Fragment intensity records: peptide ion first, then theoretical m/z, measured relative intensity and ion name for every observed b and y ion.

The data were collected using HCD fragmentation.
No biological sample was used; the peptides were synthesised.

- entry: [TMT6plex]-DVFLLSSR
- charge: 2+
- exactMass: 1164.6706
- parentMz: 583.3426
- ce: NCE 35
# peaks
mz:991.566 int:5 <b7>
mz:904.534 int:5 <b6>
mz:821.488 int:65 <y7>
mz:817.502 int:11 <b5>
mz:722.420 int:8 <y6>
mz:704.418 int:23 <b4>
mz:591.334 int:13 <b3>
mz:575.351 int:3 <y5>
mz:444.266 int:11 <b2>
mz:345.197 int:100 <b1>
mz:262.151 int:3 <y2>
mz:175.119 int:30 <y1>

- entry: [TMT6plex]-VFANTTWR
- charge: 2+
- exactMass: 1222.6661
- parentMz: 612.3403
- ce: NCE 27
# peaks
mz:1049.562 int:14 <b7>
mz:895.442 int:67 <y7>
mz:863.482 int:47 <b6>
mz:762.435 int:17 <b5>
mz:748.374 int:16 <y6>
mz:677.337 int:8 <y5>
mz:661.387 int:19 <b4>
mz:563.294 int:3 <y4>
mz:547.344 int:17 <b3>
mz:476.307 int:22 <b2>
mz:462.246 int:3 <y3>
mz:361.198 int:11 <y2>
mz:329.239 int:100 <b1>
mz:175.119 int:78 <y1>

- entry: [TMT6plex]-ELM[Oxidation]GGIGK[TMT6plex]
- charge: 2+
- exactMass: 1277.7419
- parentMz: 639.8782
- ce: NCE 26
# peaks
mz:920.544 int:46 <y7>
mz:903.481 int:10 <b7>
mz:807.460 int:45 <y6>
mz:733.375 int:11 <b5>
mz:676.354 int:16 <b4>
mz:660.424 int:76 <y5>
mz:619.332 int:59 <b3>
mz:603.403 int:26 <y4>
mz:546.381 int:17 <y3>
mz:472.297 int:77 <b2>
mz:433.297 int:73 <y2>
mz:376.276 int:20 <y1>
mz:359.213 int:100 <b1>